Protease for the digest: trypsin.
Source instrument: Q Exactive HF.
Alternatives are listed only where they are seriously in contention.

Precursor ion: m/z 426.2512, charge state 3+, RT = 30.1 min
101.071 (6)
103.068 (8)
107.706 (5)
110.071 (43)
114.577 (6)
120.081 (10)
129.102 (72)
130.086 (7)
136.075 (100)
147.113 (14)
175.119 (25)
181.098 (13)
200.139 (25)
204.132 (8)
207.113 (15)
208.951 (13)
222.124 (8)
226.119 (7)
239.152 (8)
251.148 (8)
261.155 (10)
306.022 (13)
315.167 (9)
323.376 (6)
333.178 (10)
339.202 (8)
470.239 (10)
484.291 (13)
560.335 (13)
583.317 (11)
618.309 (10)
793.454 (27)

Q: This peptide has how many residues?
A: It has 11 residues.

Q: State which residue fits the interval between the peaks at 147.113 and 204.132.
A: Peak-to-peak difference 57.019; matches glycine (G), residue mass 57.021.

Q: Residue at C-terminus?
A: K (lysine).

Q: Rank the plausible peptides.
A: NLKQPLLHEGK, 99%

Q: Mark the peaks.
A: 147.113 [y1], 204.132 [y2], 333.178 [y3], 470.239 [y4], 583.317 [y5], 793.454 [y7], 484.291 [b4], 129.102 [y1-H2O], 130.086 [y1-NH3], 315.167 [y3-H2O], 339.202 [b3-NH3], 200.139 [a2], 101.071 [immonium Q], 110.071 [immonium H]

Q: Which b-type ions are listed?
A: b4.

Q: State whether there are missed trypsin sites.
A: The chain stayed uncut after K3, which makes 1.